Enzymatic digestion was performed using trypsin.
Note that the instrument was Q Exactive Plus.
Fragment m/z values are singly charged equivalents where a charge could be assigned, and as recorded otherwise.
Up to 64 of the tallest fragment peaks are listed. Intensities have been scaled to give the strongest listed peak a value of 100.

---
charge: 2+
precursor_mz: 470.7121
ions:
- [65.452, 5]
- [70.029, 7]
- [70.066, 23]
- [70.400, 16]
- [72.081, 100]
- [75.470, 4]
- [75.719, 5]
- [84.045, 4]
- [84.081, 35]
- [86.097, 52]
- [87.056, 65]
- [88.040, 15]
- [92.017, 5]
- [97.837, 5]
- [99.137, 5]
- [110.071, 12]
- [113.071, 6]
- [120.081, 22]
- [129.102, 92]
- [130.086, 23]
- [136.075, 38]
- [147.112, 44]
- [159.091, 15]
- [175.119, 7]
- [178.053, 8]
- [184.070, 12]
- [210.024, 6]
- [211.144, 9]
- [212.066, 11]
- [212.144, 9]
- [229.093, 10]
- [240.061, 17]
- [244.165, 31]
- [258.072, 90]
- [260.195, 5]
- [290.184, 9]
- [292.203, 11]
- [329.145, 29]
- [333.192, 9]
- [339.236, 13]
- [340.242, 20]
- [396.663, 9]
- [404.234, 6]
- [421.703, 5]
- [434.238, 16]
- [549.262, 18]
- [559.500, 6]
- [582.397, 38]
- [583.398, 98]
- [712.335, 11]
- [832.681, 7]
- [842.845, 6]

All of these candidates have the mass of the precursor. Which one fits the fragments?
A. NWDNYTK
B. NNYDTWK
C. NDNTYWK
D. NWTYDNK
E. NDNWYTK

B, NNYDTWK. Matches among the b and y ions: 1 for A, 6 for B, 2 for C, 1 for D and 1 for E.

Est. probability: 99%
Labelled peaks: 84.081 -> imm(K-NH3), 87.056 -> a1, 88.040 -> imm(D), 129.102 -> y1-H2O, 130.086 -> y1-NH3, 136.075 -> imm(Y), 147.112 -> y1, 159.091 -> imm(W), 212.066 -> b2-NH3, 229.093 -> b2, 333.192 -> y2, 434.238 -> y3, 549.262 -> y4, 712.335 -> y5